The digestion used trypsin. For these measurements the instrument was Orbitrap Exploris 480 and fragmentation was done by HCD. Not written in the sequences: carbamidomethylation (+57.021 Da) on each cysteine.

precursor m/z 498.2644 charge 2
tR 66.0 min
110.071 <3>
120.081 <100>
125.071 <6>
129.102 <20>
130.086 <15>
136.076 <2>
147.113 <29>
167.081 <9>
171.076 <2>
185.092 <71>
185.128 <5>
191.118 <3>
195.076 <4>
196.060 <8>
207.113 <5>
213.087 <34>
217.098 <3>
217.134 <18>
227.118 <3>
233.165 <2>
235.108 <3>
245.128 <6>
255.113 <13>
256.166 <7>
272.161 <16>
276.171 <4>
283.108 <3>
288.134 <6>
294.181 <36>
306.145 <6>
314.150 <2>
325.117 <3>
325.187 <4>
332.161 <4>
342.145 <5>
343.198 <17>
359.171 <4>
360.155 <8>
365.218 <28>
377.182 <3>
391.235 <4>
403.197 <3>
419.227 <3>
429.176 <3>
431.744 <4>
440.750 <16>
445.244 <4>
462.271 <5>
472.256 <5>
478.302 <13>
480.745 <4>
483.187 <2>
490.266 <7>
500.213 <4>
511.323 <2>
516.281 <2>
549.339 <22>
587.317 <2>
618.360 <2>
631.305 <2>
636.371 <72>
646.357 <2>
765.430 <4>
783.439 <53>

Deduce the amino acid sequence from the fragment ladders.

The neutral mass calculated from the precursor m/z 498.2644 and charge 2+ is 994.514 Da.

y ions in order from the C-terminus, measured from water plus a proton (19.018):
y1 147.113: +128.095 = K
y2 294.181: +147.068 = F
y3 365.218: +71.037 = A
y4 478.302: +113.084 = L/I
y5 549.339: +71.037 = A
y6 636.371: +87.032 = S
y7 783.439: +147.068 = F
Gap from the last y ion to MH+: 212.08 = a gap consistent with D + P

b-ion series, N-terminus onward, starting at 1.007 (a proton):
b2 213.087: +212.080 = a gap consistent with D + P
b3 360.155: +147.068 = F
b ion 631.305: +271.150 = a gap (residues unknown)
From the last b ion to the whole peptide (MH+, less water): 346.21 = a gap (residues unknown)

These singly charged ions give only part of the sequence: (212.080 Da)FSALAFK. I and L are not distinguished.

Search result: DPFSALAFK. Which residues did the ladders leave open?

Gap 212.080 -> DP (212.080)
The peptide's calculated mass is 994.512 Da.

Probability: 99%
Assignments: 120.081 [immonium F], 129.102 [y1-H2O], 130.086 [y1-NH3], 147.113 [y1], 185.092 [a2], 185.128 [internal-AL], 195.076 [b2-H2O], 207.113 [internal-FS-CO], 213.087 [b2], 217.098 [internal-FS-H2O], 217.134 [internal-PF-CO], 235.108 [internal-FS], 245.128 [internal-PF], 256.166 [internal-ALA], 272.161 [internal-SAL], 276.171 [y2-H2O], 288.134 [internal-FSA-H2O], 294.181 [y2], 306.145 [internal-FSA], 332.161 [a3], 342.145 [b3-H2O], 343.198 [internal-SALA], 360.155 [b3], 365.218 [y3], 403.197 [internal-PFSA], 419.227 [internal-FSAL], 429.176 [b4-H2O], 431.744 [y8-H2O^2], 440.750 [y8^2], 478.302 [y4], 500.213 [b5-H2O], 516.281 [internal-PFSAL], 549.339 [y5], 587.317 [internal-PFSALA], 618.360 [y6-H2O], 631.305 [b6], 636.371 [y6], 765.430 [y7-H2O], 783.439 [y7]